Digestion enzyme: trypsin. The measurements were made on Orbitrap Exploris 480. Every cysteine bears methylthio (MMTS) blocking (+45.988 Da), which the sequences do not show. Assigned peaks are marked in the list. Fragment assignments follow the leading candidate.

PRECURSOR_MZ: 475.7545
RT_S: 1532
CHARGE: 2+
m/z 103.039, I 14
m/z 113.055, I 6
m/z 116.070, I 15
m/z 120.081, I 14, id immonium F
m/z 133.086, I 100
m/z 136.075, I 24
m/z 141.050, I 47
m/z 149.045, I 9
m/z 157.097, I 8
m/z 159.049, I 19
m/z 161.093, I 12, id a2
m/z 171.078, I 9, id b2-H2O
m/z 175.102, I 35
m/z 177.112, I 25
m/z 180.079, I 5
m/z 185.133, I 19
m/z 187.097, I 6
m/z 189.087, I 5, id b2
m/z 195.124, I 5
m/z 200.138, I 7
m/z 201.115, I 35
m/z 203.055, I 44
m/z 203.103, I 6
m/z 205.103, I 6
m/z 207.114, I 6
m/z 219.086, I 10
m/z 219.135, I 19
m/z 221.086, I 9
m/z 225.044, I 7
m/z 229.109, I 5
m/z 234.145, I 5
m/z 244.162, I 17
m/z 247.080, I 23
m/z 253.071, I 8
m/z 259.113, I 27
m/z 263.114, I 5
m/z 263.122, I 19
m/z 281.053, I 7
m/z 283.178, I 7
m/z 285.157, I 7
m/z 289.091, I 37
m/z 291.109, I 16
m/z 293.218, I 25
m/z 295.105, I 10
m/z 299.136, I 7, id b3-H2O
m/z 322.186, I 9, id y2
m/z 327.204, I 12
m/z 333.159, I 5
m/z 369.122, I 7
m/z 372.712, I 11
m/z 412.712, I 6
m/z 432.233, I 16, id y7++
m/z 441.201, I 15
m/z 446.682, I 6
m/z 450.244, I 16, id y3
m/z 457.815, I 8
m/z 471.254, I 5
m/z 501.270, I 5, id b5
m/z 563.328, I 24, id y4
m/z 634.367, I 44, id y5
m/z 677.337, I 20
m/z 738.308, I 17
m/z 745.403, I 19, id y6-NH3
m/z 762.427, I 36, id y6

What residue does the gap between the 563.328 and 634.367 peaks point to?
The spacing comes out at 71.039. That corresponds to alanine (A), residue mass 71.037.

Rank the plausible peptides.
  STQALQFR	very high, 99%

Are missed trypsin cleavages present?
No missed sites.

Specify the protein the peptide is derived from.
DNA-directed RNA polymerase I subunit 2 (NRPA2, F4I366), residues 717 to 724 (other genes whose proteins hold it: 1).

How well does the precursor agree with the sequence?
Calculated m/z 475.7563 implies an error of -3.9 ppm.

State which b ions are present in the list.
b2 and b5.